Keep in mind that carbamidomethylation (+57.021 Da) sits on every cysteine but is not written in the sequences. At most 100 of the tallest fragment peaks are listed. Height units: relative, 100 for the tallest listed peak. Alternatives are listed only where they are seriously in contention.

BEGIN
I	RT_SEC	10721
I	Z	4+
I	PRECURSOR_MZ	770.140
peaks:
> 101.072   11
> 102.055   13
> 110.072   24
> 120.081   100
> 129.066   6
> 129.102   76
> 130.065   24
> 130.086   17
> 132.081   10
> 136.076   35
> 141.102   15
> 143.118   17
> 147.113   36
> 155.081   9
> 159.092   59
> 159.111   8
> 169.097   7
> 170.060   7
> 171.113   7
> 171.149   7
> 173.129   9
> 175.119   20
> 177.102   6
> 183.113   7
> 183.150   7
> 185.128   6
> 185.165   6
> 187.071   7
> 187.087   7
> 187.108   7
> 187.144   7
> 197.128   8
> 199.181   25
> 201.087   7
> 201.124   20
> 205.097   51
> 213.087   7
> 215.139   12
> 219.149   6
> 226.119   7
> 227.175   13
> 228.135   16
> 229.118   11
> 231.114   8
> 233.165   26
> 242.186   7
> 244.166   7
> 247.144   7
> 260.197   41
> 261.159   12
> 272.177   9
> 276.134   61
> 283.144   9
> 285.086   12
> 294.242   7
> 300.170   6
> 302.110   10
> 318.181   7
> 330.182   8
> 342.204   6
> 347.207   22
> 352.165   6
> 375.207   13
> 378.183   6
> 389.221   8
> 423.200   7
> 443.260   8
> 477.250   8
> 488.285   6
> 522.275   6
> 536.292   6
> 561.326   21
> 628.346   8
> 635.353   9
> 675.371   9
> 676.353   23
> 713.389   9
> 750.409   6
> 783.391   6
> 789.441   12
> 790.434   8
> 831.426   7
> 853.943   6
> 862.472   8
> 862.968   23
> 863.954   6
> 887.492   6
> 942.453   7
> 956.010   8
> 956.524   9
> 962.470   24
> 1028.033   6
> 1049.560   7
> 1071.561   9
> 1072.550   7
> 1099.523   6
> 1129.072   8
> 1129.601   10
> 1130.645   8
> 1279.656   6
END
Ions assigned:
147.113,y1+ +K
260.197,y2+ +I
561.326,y5+ +SVD
676.353,y6+ +N[Deamidated]
789.441,y7+ +I
1130.645,y10+ +NKV
713.389,y13++ +TGH
862.968,y16++ +GEI
956.010,y18++ +SV
1028.033,y20++ +GS
1071.561,y21++ +S
1129.072,y22++ +D
205.097,b2+ +FG
276.134,b3+ +A
375.207,b4+ +V
522.275,b5+ +F
635.353,b6+ +L
129.102,y1-H2O+
130.086,y1-NH3+
242.186,y2-H2O+
853.943,y16-H2O++
187.087,b2-H2O+
177.102,a2+
347.207,a4+
101.072,internal GA-CO
129.066,internal GA
143.118,internal AV-CO
169.097,internal SV-H2O
171.113,internal AV
187.071,internal GE
187.108,internal SV
187.144,internal IT-CO
197.128,internal IT-H2O
201.124,internal IN[Deamidated]-CO
215.139,internal IT
219.149,internal VF-CO
228.135,internal GAV
229.118,internal IN[Deamidated]
233.165,internal FL-CO
247.144,internal VF
261.159,internal FL
272.177,internal LW-CO
300.170,internal LW
318.181,internal AVF
102.055,imm. E
110.072,imm. H
120.081,imm. F
159.092,imm. W
Rank 1: FGAVFLWDSGSSVGEITGHNKVIN[Deamidated]SVDIK
P(correct): 90%
PTMs: deamidation on N24
Intensity explained: 64%
Backbone bonds with an ion: 17 of 28
Measured neutral mass: 3076.531 Da
Order not fixed by the main ion series: F1-G2, G10-S11, S12-V13, G14-I16, T17-H19, N20-V22, S25-D27

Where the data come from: Sample species: Homo sapiens. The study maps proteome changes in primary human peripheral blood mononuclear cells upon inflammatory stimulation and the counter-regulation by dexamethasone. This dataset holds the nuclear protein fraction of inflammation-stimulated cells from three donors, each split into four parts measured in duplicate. Sample details: material: peripheral blood mononuclear cells; treatment: inflammatory stimulation; extract: nuclear proteins; method: Q Exactive LC-MS/MS. Protease for the digest: trypsin. The data were collected using HCD fragmentation.